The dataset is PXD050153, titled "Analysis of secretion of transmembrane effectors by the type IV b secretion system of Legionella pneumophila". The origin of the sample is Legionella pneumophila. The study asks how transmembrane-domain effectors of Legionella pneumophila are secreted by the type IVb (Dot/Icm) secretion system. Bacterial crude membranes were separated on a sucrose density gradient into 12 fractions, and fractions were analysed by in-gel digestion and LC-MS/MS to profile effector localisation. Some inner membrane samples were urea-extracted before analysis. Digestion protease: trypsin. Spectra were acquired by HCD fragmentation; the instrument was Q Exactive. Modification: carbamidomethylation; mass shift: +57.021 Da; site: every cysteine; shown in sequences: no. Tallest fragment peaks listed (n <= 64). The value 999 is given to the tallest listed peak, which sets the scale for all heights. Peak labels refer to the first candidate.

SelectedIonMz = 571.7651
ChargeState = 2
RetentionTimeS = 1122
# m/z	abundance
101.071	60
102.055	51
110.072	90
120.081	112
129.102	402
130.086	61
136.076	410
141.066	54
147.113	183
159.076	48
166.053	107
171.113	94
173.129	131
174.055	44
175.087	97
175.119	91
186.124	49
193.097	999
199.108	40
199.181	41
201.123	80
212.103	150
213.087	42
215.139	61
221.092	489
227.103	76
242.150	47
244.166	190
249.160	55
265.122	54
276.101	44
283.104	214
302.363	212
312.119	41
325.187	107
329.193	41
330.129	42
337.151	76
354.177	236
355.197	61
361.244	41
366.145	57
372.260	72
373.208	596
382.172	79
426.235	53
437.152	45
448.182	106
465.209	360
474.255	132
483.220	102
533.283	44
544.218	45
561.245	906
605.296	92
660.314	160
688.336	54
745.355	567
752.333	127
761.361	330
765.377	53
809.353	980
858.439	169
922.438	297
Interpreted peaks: 147.11 y1, 373.21 y3, 474.26 y4, 605.30 y5, 752.33 y6, 809.35 y7, 922.44 y8, 221.09 b2, 129.10 y1-H2O, 130.09 y1-NH3, 355.20 y3-H2O, 688.34 y6-CH4SO, 745.36 y7-CH4SO, 858.44 y8-CH4SO, 193.10 a2, 171.11 internal IG, 199.11 internal TP, 227.10 internal PE, 437.15 internal GM[Oxidation]MT, 102.06 imm(E), 136.08 imm(Y)
Candidate: GYIGM[Oxidation]MTPEK
Conf.: highly likely, 90%
Competing matches: GYIGMM[Oxidation]TPEK (less likely, 5%)
Formula: C49H79N11O16S2
Monoisotopic mass: 1141.5148 Da
Matched intensity: 54%
Backbone bonds with an ion: 7 of 9
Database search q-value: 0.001
Neutral mass: 1141.516 Da